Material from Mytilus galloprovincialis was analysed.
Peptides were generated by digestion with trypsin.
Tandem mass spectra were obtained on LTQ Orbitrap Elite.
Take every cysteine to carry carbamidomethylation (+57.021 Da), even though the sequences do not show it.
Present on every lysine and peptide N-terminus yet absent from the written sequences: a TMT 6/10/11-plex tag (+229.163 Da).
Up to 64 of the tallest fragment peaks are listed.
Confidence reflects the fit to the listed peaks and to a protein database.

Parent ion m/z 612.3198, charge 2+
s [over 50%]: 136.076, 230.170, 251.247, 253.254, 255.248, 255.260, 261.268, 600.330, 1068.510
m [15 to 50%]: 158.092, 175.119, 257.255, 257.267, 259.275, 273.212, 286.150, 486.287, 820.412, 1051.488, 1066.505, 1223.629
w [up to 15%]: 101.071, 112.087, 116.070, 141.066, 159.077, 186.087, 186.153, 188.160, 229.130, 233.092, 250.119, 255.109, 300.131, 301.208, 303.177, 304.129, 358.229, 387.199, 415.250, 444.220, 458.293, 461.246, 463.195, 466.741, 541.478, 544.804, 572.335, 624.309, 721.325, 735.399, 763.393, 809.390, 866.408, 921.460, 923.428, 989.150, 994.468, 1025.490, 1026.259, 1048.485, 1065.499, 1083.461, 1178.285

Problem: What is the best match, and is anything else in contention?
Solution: AGGANYGTGAR 99%

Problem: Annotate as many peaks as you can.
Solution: 175.119 (y1); 303.177 (y3); 461.246 (y5); 624.309 (y6); 809.390 (y8); 866.408 (y9); 923.428 (y10); 301.208 (b1); 358.229 (b2); 415.250 (b3); 486.287 (b4); 600.330 (b5); 763.393 (b6); 820.412 (b7); 921.460 (b8); 158.092 (y1-NH3); 229.130 (y2-NH3); 286.150 (y3-NH3); 387.199 (y4-NH3); 444.220 (y5-NH3); 721.325 (y7-NH3); 273.212 (a1); 458.293 (a4); 572.335 (a5); 735.399 (a6); 1223.629 (parent); 186.087 (int. GGA); 300.131 (int. GGAN); 112.087 (imm R-NH3); 136.076 (imm Y); 230.170 (intact tag)

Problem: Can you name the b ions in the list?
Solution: b1, b2, b3, b4, b5, b6, b7 and b8.